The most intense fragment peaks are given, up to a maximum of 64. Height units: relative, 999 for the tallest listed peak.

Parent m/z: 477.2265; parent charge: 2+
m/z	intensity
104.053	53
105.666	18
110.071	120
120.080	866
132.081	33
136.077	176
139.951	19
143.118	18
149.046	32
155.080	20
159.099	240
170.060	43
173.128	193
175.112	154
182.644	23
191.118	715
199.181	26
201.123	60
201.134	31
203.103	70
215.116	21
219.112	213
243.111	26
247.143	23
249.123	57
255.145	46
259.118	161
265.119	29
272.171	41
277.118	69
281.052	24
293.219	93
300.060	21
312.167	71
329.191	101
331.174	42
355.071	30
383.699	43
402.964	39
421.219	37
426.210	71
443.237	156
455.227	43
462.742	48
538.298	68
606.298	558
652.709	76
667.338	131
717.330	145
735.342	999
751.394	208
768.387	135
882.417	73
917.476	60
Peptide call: AFEYNGPR - confident, 99%
Molecular formula: C43H60N12O13
Theoretical neutral mass: 952.4403 Da
Precursor error: -1.9 ppm
Explained intensity: 64%
Backbone bonds with an ion: 6 of 7
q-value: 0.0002
Order not shown by the fragments: P7-R8
Peak identities:
imm. F: 120.080
imm. Y: 136.077
int(GP): 155.080
a2+: 191.118
b2+: 219.112
int(FE-CO): 249.123
y2-NH3+: 255.145
y2+: 272.171
int(FE): 277.118
y3-NH3+: 312.167
y3+: 329.191
y4-NH3+: 426.210
y4+: 443.237
y5+: 606.298
y6-H2O+: 717.330
y6+: 735.342
y7+: 882.417

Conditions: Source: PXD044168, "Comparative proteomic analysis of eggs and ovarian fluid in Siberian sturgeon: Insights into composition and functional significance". The sample derives from Acipenser baerii. Comparative proteomic study of eggs and ovarian fluid collected from the same five hormonally stimulated Siberian sturgeon females in the spawning season. The aim was to characterise the protein composition of both materials and identify differentially abundant proteins and their functions. Digestion enzyme: trypsin. Instrument used: Orbitrap Exploris 480.